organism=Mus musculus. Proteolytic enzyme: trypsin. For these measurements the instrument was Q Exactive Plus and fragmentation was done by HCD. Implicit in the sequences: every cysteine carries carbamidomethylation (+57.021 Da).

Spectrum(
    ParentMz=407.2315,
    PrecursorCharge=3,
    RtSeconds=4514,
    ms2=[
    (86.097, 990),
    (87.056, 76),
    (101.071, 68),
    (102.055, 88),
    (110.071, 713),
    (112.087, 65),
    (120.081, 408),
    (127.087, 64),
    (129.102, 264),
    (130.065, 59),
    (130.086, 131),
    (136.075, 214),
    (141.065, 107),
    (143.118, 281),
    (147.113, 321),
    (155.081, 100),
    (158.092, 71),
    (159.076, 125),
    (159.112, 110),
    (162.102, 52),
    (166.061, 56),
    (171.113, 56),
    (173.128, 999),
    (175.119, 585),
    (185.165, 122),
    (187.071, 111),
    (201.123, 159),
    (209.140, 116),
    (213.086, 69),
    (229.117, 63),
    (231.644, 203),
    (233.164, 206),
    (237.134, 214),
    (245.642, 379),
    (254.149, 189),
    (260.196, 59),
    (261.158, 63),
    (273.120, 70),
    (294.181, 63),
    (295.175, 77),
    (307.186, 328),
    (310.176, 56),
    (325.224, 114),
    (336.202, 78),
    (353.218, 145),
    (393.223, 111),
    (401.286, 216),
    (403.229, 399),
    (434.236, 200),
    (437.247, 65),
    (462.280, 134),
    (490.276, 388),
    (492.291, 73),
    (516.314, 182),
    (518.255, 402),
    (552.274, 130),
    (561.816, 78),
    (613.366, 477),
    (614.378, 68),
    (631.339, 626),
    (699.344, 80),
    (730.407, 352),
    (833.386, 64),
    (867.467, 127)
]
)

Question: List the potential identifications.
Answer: PGVVHVIDIDR (0.99)

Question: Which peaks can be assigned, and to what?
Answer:
- 175.119: y1
- 403.229: y3
- 518.255: y4
- 631.339: y5
- 730.407: y6
- 867.467: y7
- 434.236: y7^2
- 561.816: y10^2
- 155.081: b2
- 254.149: b3
- 353.218: b4
- 490.276: b5
- 245.642: b5^2
- 295.175: b6^2
- 158.092: y1-17
- 273.120: y2-17
- 127.087: a2
- 325.224: a4
- 462.280: a5
- 201.123: internal ID-28
- 209.140: internal VH-28
- 229.117: internal ID
- 237.134: internal VH
- 336.202: internal VVH
- 393.223: internal GVVH
- 86.097: imm L/I
- 110.071: imm H
- 112.087: imm R-17

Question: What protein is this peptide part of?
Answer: Aquaporin-4 (Aqp4, P55088), residues 296 to 306.

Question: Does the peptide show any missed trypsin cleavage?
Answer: None present.

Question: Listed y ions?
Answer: y1, y3, y4, y5, y6, y7 and y10.

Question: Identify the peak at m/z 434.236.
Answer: m/z 434.236 corresponds to y7^2, i.e. the last 7 residues (HVIDIDR), charge 2+.